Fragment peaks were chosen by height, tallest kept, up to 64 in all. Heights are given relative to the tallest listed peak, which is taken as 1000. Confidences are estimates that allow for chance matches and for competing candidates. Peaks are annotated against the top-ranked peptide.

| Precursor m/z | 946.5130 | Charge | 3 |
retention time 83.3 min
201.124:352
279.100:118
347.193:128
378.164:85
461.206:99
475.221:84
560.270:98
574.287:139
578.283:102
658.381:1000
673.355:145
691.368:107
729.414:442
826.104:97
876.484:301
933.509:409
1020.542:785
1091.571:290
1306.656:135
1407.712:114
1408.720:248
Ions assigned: 347.193 y3, 658.381 y6, 729.414 y7, 876.484 y8, 933.509 y9, 1020.542 y10, 1091.571 y11, 1306.656 y13, 1407.712 y14, 201.124 b2, 578.283 b5, 691.368 b6, 560.270 b5-H2O, 673.355 b6-H2O, 279.100 int. DY, 378.164 int. VDY
Candidate sequences:
1. TVVDYLIGVSLNGVTTNASGFAPTLAEK (fairly confident, 90%)
PTMs: none
Calculated mass: 2836.4858 Da
Precursor error: +11.0 ppm
Share of listed intensity explained: 87%
Source protein: Small ribosomal subunit protein eS1 (rps3a, Q54ZW5)
Residues: 182-209
Neutral mass: 2836.517 Da
Stretches of unproven order: T1-V2, V3-Y5, I7-V14, T16-N17, P23-L25, A26-K28

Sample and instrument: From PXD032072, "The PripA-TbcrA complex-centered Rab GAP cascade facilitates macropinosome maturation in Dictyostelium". The biological source of the sample is Dictyostelium discoideum. The proteins underwent trypsin digestion. The spectra come from Q Exactive, and fragmentation was by HCD.